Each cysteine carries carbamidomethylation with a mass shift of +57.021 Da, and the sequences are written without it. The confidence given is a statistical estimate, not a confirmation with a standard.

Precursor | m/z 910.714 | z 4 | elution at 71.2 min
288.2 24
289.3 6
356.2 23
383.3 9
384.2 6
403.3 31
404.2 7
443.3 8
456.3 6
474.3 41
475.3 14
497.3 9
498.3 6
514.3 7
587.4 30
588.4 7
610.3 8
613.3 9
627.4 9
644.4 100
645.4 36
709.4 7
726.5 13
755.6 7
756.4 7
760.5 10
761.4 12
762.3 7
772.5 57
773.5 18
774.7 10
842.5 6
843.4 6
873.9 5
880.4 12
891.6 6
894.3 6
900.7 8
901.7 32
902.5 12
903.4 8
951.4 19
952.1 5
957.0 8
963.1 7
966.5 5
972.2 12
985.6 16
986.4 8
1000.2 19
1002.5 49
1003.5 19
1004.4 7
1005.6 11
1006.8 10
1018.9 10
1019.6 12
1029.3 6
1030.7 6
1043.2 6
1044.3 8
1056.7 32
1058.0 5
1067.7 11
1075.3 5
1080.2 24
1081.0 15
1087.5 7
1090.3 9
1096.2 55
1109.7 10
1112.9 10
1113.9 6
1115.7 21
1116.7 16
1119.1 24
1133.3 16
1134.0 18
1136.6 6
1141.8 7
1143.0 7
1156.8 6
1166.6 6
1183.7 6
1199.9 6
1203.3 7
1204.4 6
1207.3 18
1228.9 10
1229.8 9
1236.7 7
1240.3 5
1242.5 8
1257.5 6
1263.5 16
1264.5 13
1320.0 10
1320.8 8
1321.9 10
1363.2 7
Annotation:
  288.2 y2+ +LR
  403.3 y3+ +D
  474.3 y4+ +A
  587.4 y5+ +I
  644.4 y6+ +G
  772.5 y7+ +Q
  901.7 y8+ +E
  1002.5 y9+ +T
  1115.7 y10+ +I
  891.6 y16++
  1006.8 y18++ +TE
  1075.3 y19++ +H
  972.2 y26+++
  356.2 b4+
  443.3 b5+ +S
  514.3 b6+ +A
  627.4 b7+ +I
  726.5 b8+ +V
  1320.0 b25++
  880.4 b25+++
  1080.2 b31+++
  456.3 y4-H2O+
  497.3 b6-NH3+
  610.3 b7-NH3+
  709.4 b8-NH3+
  404.2 y3+ M+1
  475.3 y4+ M+1
  588.4 y5+ M+1
  645.4 y6+ M+1
  773.5 y7+ M+1
  902.5 y8+ M+1
  1003.5 y9+ M+1
  1116.7 y10+ M+1
Match: NGAISAIVPMVSHVDHTEHDAMVIITEQGIADLR (99%)
Modified residues: none
Elemental formula: C156H255N45O51S2
Monoisotopic mass: 3638.8185 Da
Intensity explained: 50%
Taxon: Cutibacterium granulosum
Order not shown by the fragments: N1-I4, P9-D15, T17-E18, H19-I24, L33-R34

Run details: Taxon: Cutibacterium granulosum DSM 20700. Cleaved with trypsin. Recorded with CID fragmentation (instrument: Orbitrap Fusion Lumos). Fragments were measured at unit resolution, so match them within 0.5 m/z.